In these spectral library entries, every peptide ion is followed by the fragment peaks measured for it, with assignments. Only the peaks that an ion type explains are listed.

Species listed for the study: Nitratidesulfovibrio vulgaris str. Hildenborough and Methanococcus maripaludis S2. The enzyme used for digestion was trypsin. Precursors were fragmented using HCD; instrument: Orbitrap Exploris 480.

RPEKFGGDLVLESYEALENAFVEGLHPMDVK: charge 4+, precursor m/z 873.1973
```
589.303;9999 [y5]
896.462;9179 [y8]
550.300;7983 [b10(2+)]
246.182;7704 [y2]
1025.511;5786 [y9]
500.765;4875 [b9(2+)]
861.436;4821 [b15(2+)+i]
120.081;4714 [immonium F]
1124.576;4611 [y10]
671.363;4209 [b12(2+)]
1099.595;3969 [b10]
444.223;3908 [b8(2+)]
860.937;3879 [b15(2+)]
885.453;3835 [y16(2+)]
1271.643;3818 [y11]
887.444;3632 [b8]
726.363;3325 [y6]
606.841;3310 [b11(2+)]
157.134;3291 [internal-AL-CO]
1074.548;3071 [b19(2+)]
129.103;3042 [y1-H2O]
147.113;3015 [y1]
715.385;2954 [b6]
136.076;2856 [immonium Y]
714.879;2851 [b13(2+)]
949.973;2788 [y17(2+)]
850.433;2651 [y15(2+)+i]
793.393;2544 [y14(2+)]
1196.082;2461 [y21(2+)]
185.129;2431 [internal-AL]
1342.687;2297 [y12]
243.135;2153 [internal-LE]
443.213;2120 [internal-EALE]
849.935;2054 [y15(2+)]
1456.729;1926 [y13]
705.876;1920 [b13-H2O(2+)]
1000.530;1920 [b9]
1017.516;1919 [b18(2+)]
1110.064;1870 [b20(2+)]
102.055;1847 [immonium E]
201.088;1765 [internal-EA]
952.995;1653 [b17(2+)]
```
Probability correct: 0.99

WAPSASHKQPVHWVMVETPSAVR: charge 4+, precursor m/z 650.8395
```
781.745;9999 [y21(3+)]
529.312;9150 [y5]
989.513;8085 [y9]
230.130;7031 [a2]
159.092;6008 [immonium W]
759.403;5656 [y7]
858.468;4987 [y8]
258.125;4653 [b2]
1088.583;4048 [y10]
265.160;3871 [y5(2+)]
630.361;3871 [y6]
805.426;2120 [y22(3+)]
1274.658;2057 [y11]
110.072;1975 [immonium H]
432.259;1907 [y4]
706.366;1582 [y12(2+)]
932.498;1574 [y16(2+)]
175.120;1493 [y1]
859.946;1284 [y15-NH3(2+)]
804.429;1085 [y14(2+)]
655.330;1036 [b12-NH3(2+)]
608.315;1008 [internal-PSASHK]
102.055;974 [immonium E]
480.220;838 [internal-PSASH]
748.369;777 [b13-NH3(2+)]
863.421;771 [b15-NH3(2+)]
986.000;717 [b17(2+)]
```
Probability correct: 0.99

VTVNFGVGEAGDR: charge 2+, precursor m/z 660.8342
```
760.360;9999 [y8]
1021.471;7031 [y10]
604.269;6323 [y6]
907.429;5170 [y9]
1120.540;2893 [y11]
201.124;2785 [b2]
173.129;2441 [a2]
703.338;2025 [y7]
282.182;1859 [b3-H2O]
418.206;1822 [y4]
183.113;1608 [b2-H2O]
214.119;1268 [internal-VN]
175.119;1146 [y1]
315.167;814 [internal-TVN]
1004.445;806 [y10-NH3]
414.237;731 [b4]
262.119;698 [internal-NF]
234.124;663 [internal-NF-CO]
1221.586;629 [y12]
1103.517;583 [y11-NH3]
401.183;581 [y4-NH3]
547.245;513 [y5]
533.306;482 [a5]
120.081;466 [immonium F]
361.189;443 [internal-VNF]
561.306;442 [b5]
652.321;420 [p-NH3(2+)]
462.235;415 [internal-TVNF]
347.169;376 [y3]
319.140;359 [internal-NFG]
601.304;346 [b6-NH3]
186.125;323 [internal-VN-CO]
544.282;310 [b5-NH3]
600.315;287 [b6-H2O]
397.210;282 [b4-NH3]
502.234;268 [y10-H2O(2+)]
1204.570;257 [y12-NH3]
454.213;250 [y9(2+)]
743.335;231 [y8-NH3]
```
Probability correct: 0.99

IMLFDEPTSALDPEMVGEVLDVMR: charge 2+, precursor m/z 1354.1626
```
1375.684;9999 [y12+i]
1374.684;8031 [y12]
245.133;3371 [b2]
918.475;3335 [y8]
585.290;2932 [internal-PTSALD]
1490.712;2783 [y13+i]
1489.712;2042 [y13]
358.217;1883 [b3]
1603.797;1875 [y14+i]
405.230;1769 [y3]
217.138;1568 [a2]
1017.538;1278 [y9]
633.343;1242 [y5]
376.188;1208 [internal-LFD]
520.257;1150 [y4]
749.356;1112 [b6]
1602.803;1106 [y14]
489.203;1081 [internal-FDEP]
732.415;1010 [y6]
1148.583;965 [y10]
175.120;951 [y1]
392.146;913 [internal-FDE]
306.161;909 [y2]
620.315;852 [b5]
1958.970;811 [y18]
507.229;794 [internal-MLFD]
1105.524;623 [b10]
357.178;568 [internal-PTSA]
470.266;558 [internal-PTSAL]
721.364;534 [a6]
979.986;485 [y18(2+)]
1088.531;447 [b10-H2O+i]
1334.651;444 [b12+i]
1087.519;425 [b10-H2O]
731.341;410 [b6-H2O]
392.203;401 [internal-MLF]
1333.643;401 [b12]
263.105;361 [internal-FD]
971.479;331 [y18-NH3(2+)]
245.079;322 [internal-DE]
```
Probability correct: 0.99